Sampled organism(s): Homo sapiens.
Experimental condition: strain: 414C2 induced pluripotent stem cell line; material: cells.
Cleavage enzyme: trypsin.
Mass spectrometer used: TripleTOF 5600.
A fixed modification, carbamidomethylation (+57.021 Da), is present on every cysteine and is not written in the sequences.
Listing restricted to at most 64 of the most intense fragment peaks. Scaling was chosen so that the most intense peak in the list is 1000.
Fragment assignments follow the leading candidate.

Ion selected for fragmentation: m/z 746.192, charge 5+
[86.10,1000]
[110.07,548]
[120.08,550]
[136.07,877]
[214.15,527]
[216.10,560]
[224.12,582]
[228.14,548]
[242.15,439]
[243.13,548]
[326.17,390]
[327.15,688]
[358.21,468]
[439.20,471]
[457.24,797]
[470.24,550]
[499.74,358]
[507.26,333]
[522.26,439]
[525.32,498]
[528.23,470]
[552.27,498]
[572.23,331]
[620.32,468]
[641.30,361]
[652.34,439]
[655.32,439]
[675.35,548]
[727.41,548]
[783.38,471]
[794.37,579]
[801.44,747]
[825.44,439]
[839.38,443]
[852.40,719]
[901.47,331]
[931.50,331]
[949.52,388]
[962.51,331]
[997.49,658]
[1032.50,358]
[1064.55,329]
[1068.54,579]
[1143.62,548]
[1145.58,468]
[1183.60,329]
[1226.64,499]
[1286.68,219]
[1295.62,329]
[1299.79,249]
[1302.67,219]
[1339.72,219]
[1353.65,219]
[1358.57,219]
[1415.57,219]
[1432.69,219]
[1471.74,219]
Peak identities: immonium L/I 86.10; immonium H 110.07; immonium Y 136.07; b2+ 216.10; b4+ 457.24; y4+ 470.24; y8+ 997.49; y9+ 1068.54; y22++ 1286.68; y12+ 1432.69
Call: SQQIIGQLSSLHNIYLIASIDHLNAPLMWDHAK
Reliability: toss-up
Alternative assignments: -